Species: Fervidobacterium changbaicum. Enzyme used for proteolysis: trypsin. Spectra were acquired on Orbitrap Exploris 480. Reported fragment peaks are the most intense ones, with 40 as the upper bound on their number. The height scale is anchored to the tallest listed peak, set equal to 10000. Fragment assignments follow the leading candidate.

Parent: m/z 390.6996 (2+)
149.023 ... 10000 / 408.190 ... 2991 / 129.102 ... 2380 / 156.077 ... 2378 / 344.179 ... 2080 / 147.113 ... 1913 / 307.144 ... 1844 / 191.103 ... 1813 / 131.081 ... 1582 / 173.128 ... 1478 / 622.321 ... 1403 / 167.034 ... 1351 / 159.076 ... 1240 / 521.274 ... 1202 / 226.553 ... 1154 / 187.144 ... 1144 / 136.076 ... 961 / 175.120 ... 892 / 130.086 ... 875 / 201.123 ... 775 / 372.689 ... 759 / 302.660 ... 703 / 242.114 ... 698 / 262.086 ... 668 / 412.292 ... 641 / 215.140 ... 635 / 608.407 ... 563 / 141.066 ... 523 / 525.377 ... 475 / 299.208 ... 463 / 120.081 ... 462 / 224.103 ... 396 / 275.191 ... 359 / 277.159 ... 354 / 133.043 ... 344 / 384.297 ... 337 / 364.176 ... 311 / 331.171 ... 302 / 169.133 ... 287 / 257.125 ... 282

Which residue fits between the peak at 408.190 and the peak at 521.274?
The two peaks differ by 113.084; this matches leucine or isoleucine (L/I), residue mass 113.084.

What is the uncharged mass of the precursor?
Computed: 779.385 Da. Method: (m/z − 1.00728) × 2.

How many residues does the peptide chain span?
7 residues in total.

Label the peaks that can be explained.
147.113 [y1], 307.144 [y2], 408.190 [y3], 521.274 [y4], 622.321 [y5], 159.076 [b2], 129.102 [y1-H2O], 130.086 [y1-NH3], 302.660 [y5-H2O²⁺], 141.066 [b2-H2O], 242.114 [b3-H2O], 131.081 [a2], 133.043 [imm C(cam)]

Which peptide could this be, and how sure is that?
GTTLTC(+57.02)K
P(correct): 99%

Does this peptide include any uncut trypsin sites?
The peptide contains none.

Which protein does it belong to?
Urocanate hydratase (hutU, A0ABX5QSJ1), residues 10 to 16.

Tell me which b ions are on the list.
b2.